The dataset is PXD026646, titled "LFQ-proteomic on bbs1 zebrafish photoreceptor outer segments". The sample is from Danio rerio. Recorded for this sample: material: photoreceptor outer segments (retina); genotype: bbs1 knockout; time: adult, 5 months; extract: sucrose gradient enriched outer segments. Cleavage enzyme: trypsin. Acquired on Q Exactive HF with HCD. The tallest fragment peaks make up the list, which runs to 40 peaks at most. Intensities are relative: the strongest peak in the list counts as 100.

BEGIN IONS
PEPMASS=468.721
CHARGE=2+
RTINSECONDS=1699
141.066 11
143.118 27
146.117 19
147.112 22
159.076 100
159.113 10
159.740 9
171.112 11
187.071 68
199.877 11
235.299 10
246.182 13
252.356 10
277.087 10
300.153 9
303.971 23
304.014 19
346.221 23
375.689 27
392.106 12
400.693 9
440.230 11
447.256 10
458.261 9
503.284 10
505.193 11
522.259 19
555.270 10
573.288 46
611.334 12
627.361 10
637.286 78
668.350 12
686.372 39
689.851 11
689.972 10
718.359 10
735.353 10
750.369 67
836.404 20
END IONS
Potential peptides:
1. DALDM[Oxidation]EVK - confident
Formula: C38H65N9O16S; Cleavages seen: 5 of 7; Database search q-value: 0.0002; Protein match: SH3 domain-containing GRB2-like 2a, endophilin A1 (sh3gl2a, Q803T6); Residues: 129-136; Protein's organism: Danio rerio; Order taken from the database: D1-A2, M5-E6
Ion assignments:
147.112: y1
159.076: a2
187.071: b2
246.182: y2
277.087: int M[Oxidation]E
300.153: b3
375.689: y6^2
458.261: y4-CH4SO
505.193: int LDM[Oxidation]E
522.259: y4
573.288: y5-CH4SO
637.286: y5
686.372: y6-CH4SO
750.369: y6